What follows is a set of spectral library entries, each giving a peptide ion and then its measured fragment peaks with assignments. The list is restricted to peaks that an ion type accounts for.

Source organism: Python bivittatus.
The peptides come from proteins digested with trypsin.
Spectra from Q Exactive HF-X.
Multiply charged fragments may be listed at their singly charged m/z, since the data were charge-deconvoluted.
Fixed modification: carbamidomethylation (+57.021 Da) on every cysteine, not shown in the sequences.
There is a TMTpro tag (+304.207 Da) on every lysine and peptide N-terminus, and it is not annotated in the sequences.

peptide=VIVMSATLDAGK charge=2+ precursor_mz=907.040
305.214	47	tag ion
376.288	33	a1
404.283	100	b1
451.320	52	y1
508.342	38	y2
517.367	57	b2
579.379	57	y3
616.436	51	b3
694.406	26	y4
747.475	26	b4
807.489	15	y5
834.508	15	b5
1006.587	15	b7
Confidence: 0.99

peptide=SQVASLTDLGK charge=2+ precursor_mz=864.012
305.214	17	tag ion
392.246	16	b1
451.320	23	y1
508.342	27	y2
520.306	25	b2
591.379	10	a3
619.374	26	b3
621.426	31	y3
690.411	25	b4
736.452	12	y4
759.432	5	b5-H2O
777.443	18	b5
837.500	17	y5
872.517	7	b6-H2O
890.527	10	b6
950.585	7	y6
991.575	7	b7
1037.617	15	y7
1106.602	29	b8
1108.654	15	y8
1207.722	5	y9
1219.686	10	b9
1276.709	4	b10
1727.019	100	precursor
Confidence: 0.99

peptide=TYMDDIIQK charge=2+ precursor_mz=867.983
305.215	28	tag ion
406.262	16	b1
451.320	46	y1
562.353	8	y2-NH3
569.327	9	b2
579.379	25	y2
692.463	22	y3
700.366	8	b3
805.547	13	y4
815.393	18	b4
920.575	12	y5
930.420	52	b5
1043.504	33	b6
1156.588	24	b7
1284.646	12	b8
1329.707	7	y8
1734.961	100	precursor
Confidence: 0.99